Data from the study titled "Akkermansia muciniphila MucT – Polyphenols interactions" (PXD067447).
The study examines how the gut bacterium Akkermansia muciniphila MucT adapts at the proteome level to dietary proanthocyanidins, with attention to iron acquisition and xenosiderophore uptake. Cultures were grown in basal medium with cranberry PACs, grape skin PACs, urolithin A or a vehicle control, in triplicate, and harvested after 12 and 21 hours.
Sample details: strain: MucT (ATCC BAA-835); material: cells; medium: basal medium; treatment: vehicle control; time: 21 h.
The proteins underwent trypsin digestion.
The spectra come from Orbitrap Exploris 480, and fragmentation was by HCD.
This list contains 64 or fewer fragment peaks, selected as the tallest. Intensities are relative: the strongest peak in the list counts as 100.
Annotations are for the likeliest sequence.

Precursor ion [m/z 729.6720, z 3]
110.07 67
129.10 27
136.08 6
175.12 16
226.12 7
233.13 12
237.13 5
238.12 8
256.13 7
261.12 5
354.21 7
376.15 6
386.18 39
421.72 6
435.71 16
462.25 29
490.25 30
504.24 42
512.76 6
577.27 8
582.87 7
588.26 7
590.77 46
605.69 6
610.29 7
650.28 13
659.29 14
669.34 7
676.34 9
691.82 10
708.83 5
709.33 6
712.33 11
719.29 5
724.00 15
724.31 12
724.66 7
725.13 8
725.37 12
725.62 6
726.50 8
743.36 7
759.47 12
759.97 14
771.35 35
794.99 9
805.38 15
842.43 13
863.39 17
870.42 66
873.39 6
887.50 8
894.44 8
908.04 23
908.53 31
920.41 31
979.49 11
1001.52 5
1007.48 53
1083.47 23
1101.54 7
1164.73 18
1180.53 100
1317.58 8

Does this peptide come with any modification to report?
None.

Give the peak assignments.
175.12 (y1 +R), 462.25 (y3 +WT), 577.27 (y4 +D), 676.34 (y5 +V), 805.38 (y6 +E), 920.41 (y7 +D), 1083.47 (y8 +Y), 1180.53 (y9 +P), 590.77 (y9^2), 1317.58 (y10 +H), 708.83 (y11^2 +V), 771.35 (b6), 386.18 (b6^2), 870.42 (b7 +V), 435.71 (b7^2), 1007.48 (b8 +H), 504.24 (b8^2), 691.82 (b11^2 +PYD), 863.39 (b14^2 +EVD), 650.28 (y10-H2O^2), 743.36 (a6), 842.43 (a7), 979.49 (a8), 724.00 (precursor-NH3^3), 233.13 (int(PY-CO)), 237.13 (int(VH)), 261.12 (int(PY)), 376.15 (int(PYD)), 110.07 (imm. H), 136.08 (imm. Y), 709.33 (y11^2 M+1)

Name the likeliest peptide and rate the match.
* RFSHNEVHPYDEVDWTR | confident, 99%

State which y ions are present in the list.
y1, y3, y4, y5, y6, y7, y8, y9, y10 and y11.

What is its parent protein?
Vitamin B12-dependent ribonucleotide reductase (Amuc_1970, B2UNR7), residues 35 to 51.

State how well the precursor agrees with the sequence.
The computed m/z is 729.6716; the error is therefore +0.6 ppm.

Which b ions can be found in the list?
b6, b7, b8, b11 and b14.